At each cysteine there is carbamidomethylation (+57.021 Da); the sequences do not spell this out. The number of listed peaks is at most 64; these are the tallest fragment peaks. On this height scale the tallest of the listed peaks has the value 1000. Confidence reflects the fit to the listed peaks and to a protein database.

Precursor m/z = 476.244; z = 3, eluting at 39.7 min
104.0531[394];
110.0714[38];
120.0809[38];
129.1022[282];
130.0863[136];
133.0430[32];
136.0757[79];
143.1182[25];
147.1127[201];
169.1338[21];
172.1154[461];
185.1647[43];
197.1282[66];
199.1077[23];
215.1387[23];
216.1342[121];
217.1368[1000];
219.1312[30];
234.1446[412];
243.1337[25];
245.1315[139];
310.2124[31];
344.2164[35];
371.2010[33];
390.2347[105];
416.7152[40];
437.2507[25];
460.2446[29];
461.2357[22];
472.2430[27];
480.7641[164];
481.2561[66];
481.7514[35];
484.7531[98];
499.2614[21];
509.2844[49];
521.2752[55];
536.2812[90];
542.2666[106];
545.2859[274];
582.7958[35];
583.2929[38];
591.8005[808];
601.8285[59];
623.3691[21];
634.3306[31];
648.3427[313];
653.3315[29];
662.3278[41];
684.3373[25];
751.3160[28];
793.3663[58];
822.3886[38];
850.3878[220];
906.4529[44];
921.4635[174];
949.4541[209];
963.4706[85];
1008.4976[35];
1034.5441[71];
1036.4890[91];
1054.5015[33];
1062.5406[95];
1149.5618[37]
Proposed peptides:
* MIVDRQYMGVSK 99%
PTMs: none; Intensity explained: 59%; Bonds covered: 9 of 11; Neutral mass: 1425.710 Da
Matched peaks: 147.1127 [y1], 234.1446 [y2], 390.2347 [y4], 521.2752 [y5], 684.3373 [y6], 484.7531 [y8++], 542.2666 [y9++], 591.8005 [y10++], 648.3427 [y11++], 245.1315 [b2], 906.4529 [b7], 129.1022 [y1-H2O], 130.0863 [y1-NH3], 216.1342 [y2-H2O], 582.7958 [y10-H2O++], 583.2929 [y10-NH3++], 217.1368 [a2], 371.2010 [int VDR], 499.2614 [int VDRQ], 104.0531 [imm M], 136.0757 [imm Y]

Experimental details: Derived from Homo sapiens. Recorded for this sample: strain: U2OS; treatment: hydroxyurea; time: 24 h; extract: His10-SUMO-2 conjugate purification (denaturing). The sample was digested using trypsin. Fragmentation by HCD.